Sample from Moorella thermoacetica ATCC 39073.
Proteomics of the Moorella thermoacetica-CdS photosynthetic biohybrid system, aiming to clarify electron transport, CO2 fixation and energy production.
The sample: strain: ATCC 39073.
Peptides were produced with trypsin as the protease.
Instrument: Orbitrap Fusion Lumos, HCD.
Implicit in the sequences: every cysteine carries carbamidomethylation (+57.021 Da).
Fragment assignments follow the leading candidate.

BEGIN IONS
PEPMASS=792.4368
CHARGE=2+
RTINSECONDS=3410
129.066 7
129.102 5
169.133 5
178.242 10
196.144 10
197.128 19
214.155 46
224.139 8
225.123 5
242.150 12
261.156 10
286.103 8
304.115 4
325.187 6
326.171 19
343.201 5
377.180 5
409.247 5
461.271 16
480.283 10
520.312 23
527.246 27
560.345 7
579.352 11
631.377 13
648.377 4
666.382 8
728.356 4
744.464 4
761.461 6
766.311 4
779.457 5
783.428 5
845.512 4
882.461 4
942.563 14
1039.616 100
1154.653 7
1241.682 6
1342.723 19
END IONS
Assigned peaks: y1-H2O = 129.102 | a2 = 214.155 | b2-H2O = 224.139 | b2-NH3 = 225.123 | b2 = 242.150 | y2 = 261.156 | int. TSD-H2O = 286.103 | int. TSD = 304.115 | b3-H2O = 325.187 | b3-NH3 = 326.171 | b3 = 343.201 | int. PPTI = 409.247 | y4 = 461.271 | int. PPTIA = 480.283 | y10^2+ = 520.312 | b5-H2O = 527.246 | y5 = 560.345 | int. PPTIAV = 579.352 | y6 = 631.377 | y7 = 744.464 | parent-H2O^2+ = 783.428 | y8 = 845.512 | y9 = 942.563 | y10 = 1039.616 | y11 = 1154.653 | y12 = 1241.682 | y13 = 1342.723
Candidate peptides:
* QITSDPPTIAVSINK | 99%
Mods: none
Elemental formula: C69H118N18O24
Calculated monoisotopic mass: 1582.8566 Da
Cleavages seen: 11 of 14
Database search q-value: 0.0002
Protein match: High molecular weight rubredoxin (hrb, Q9FDN6)
Protein positions: 34-48
Protein's organism: Moorella thermoacetica
Specificity: one end was not made by the enzyme
Residues the ladder does not order: Q1-I2, S12-I13, N14-K15